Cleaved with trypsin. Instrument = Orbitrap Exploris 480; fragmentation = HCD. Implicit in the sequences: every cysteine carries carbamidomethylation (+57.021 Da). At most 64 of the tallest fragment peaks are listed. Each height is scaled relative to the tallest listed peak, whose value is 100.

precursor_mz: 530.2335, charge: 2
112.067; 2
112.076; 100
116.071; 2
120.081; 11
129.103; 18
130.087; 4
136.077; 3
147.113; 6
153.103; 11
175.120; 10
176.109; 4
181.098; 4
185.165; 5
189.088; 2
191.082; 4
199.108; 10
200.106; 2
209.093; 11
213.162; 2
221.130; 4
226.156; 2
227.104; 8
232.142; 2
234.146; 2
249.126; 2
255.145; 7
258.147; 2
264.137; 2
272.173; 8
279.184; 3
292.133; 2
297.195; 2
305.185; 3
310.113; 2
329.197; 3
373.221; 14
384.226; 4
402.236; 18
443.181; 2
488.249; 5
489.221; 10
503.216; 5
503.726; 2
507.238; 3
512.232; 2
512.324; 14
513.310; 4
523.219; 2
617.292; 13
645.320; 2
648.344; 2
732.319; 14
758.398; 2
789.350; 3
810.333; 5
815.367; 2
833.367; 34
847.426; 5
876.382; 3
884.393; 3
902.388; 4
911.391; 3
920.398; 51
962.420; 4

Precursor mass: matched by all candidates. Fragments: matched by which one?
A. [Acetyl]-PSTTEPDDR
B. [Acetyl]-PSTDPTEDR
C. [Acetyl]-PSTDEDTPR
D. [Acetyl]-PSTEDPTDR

C ([Acetyl]-PSTDEDTPR).

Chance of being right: 0.99
Peaks accounted for:
a1 112.076
y1 175.120
internal ST 189.088
a2 199.108
b2-H2O 209.093
b2 227.104
y2-NH3 255.145
y2 272.173
y3 373.221
b4 443.181
y4 488.249
y5 617.292
y6 732.319
y7 833.367
y8-H2O 902.388
y8 920.398